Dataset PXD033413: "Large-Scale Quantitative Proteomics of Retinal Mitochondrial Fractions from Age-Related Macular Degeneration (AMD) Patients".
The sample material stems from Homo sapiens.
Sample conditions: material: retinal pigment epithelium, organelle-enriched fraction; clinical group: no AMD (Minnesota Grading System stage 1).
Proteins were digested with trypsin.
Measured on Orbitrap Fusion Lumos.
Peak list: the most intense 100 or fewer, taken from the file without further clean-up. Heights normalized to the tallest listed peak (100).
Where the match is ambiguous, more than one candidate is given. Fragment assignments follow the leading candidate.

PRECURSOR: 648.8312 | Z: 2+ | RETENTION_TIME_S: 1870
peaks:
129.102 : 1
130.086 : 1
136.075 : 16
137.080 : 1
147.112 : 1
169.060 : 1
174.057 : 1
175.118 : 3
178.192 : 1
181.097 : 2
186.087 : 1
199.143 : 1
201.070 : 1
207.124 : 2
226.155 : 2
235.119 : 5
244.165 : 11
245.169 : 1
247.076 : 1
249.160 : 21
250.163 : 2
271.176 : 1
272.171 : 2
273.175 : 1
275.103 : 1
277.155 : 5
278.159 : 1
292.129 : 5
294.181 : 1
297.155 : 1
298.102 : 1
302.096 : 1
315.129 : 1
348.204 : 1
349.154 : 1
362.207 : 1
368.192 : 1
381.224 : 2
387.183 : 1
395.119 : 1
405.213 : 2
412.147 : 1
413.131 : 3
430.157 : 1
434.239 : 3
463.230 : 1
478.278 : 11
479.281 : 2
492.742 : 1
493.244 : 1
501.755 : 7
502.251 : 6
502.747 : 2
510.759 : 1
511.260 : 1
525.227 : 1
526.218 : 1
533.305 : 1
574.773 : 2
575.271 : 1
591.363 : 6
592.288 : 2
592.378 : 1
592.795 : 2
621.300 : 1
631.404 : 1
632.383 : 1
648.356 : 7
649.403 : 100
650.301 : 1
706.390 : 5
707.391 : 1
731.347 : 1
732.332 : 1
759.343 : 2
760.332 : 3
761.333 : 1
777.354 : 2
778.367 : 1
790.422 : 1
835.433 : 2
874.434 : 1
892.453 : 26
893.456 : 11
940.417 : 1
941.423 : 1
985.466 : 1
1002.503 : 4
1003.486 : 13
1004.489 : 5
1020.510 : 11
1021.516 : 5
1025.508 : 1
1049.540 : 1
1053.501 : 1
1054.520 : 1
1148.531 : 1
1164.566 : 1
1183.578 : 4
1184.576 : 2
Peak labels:
* 147.112 = y1 +K
* 244.165 = y2 +P
* 381.224 = y3 +H
* 478.278 = y4 +P
* 591.363 = y5 +L
* 706.390 = y6 +D
* 835.433 = y7 +E
* 892.453 = y8 +G
* 1020.510 = y9 +Q
* 510.759 = y9^2
* 1183.578 = y10 +Y
* 592.288 = y10^2
* 277.155 = b2 +IY
* 405.213 = b3 +Q
* 1053.501 = b9
* 129.102 = y1-H2O
* 130.086 = y1-NH3
* 226.155 = y2-H2O
* 874.434 = y8-H2O
* 1002.503 = y9-H2O
* 1003.486 = y9-NH3
* 501.755 = y9-H2O^2
* 249.160 = a2
* 1025.508 = a9
* 186.087 = internal QG
* 207.124 = internal PH-CO
* 235.119 = internal PH
* 292.129 = internal YQ
* 302.096 = internal GED
* 315.129 = internal QGE
* 348.204 = internal LPH
* 349.154 = internal YQG
* 430.157 = internal QGED
* 463.230 = internal DLPH
* 136.075 = immonium Y
* 137.080 = immonium Y isotope
* 245.169 = y2 isotope
* 250.163 = a2 isotope
* 278.159 = b2 isotope
* 479.281 = y4 isotope
* 511.260 = y9^2 isotope
* 592.795 = y10^2 isotope
* 707.391 = y6 isotope
* 893.456 = y8 isotope
* 1004.489 = y9-NH3 isotope
* 1021.516 = y9 isotope
* 1184.576 = y10 isotope
Proposed sequence: IYQGEDLPHPK
Confidence in the match: confident
Calculated monoisotopic mass: 1295.6510 Da
Precursor mass error: -2.4 ppm
Share of listed intensity explained: 55%
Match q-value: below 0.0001
Protein match: Atlastin-3 (ATL3, Q6DD88)
Position in protein: 331-341